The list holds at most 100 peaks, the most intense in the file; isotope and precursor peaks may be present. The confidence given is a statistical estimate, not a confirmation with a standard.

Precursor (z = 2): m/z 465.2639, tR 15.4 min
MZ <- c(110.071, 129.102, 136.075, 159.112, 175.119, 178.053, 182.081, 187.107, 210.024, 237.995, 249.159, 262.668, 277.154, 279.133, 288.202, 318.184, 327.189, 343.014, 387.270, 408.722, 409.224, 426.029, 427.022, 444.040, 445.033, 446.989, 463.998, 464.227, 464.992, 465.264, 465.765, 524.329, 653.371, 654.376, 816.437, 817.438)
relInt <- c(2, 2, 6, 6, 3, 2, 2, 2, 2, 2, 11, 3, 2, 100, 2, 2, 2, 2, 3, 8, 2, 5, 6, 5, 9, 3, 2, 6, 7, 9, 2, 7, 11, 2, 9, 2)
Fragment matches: 175.12 y1; 288.20 y2; 387.27 y3; 524.33 y4; 262.67 y4^2; 653.37 y5; 327.19 y5^2; 816.44 y6; 408.72 y6^2; 277.15 b2; 318.18 y5-H2O^2; 249.16 a2; 465.26 precursor^2; 110.07 Imm-H; 136.08 Imm-Y; 409.22 y6^2 13C; 465.77 precursor^2 13C; 654.38 y5 13C; 817.44 y6 13C
Proposed peptide: IYEHVLR - 99%
Modified residues: none
Molecular formula: C43H68N12O11
Monoisotopic mass: 928.5131 Da
Precursor error: +0.2 ppm
Bonds covered: 6 of 6
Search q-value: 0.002
Neutral mass: 928.513 Da
Order not fixed by the main ion series: none

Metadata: The sample: material: biological traces on historical clothing; extract: SDS-PAGE single band, trypsin digest. Digestion protease: trypsin. The measurements were made on Orbitrap Astral.